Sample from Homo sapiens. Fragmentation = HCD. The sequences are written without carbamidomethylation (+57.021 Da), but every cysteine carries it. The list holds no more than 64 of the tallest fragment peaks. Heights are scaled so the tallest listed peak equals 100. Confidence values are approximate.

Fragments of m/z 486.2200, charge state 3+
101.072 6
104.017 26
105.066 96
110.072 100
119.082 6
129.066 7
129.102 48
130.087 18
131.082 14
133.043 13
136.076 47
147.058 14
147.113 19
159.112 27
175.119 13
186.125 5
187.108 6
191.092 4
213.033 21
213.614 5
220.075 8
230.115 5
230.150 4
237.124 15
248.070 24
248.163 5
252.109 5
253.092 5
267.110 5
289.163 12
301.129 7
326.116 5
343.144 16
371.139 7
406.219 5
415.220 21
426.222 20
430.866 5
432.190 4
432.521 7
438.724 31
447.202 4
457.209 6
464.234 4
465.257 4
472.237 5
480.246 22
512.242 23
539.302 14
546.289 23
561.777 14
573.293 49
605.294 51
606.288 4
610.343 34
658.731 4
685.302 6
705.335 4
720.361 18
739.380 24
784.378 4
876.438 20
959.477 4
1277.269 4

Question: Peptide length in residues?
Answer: The peptide is 12 residues long.

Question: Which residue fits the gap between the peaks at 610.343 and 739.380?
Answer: The gap equals 129.037 and corresponds to glutamate (E), which has a residue mass of 129.043.

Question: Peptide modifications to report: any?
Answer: Yes (oxidation on M5).

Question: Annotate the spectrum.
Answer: 175.12 = y1 +R, 289.16 = y2 +N, 426.22 = y3 +H, 213.61 = y3^2, 539.30 = y4 +L, 610.34 = y5 +A, 739.38 = y6 +E, 876.44 = y7 +H, 438.72 = y7^2, 512.24 = y8^2 +M(+15.99), 561.78 = y9^2 +V, 605.29 = y10^2 +S, 685.30 = y11^2 +C, 457.21 = y11^3, 248.07 = b2 +SC, 959.48 = y8-CH4SO, 480.25 = y8-CH4SO^2, 573.29 = y10-CH4SO^2, 220.08 = a2, 110.07 = imm H, 133.04 = imm C(cam)

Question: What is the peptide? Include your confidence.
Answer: SCSVM(+15.99)HEALHNR (firm, 99%)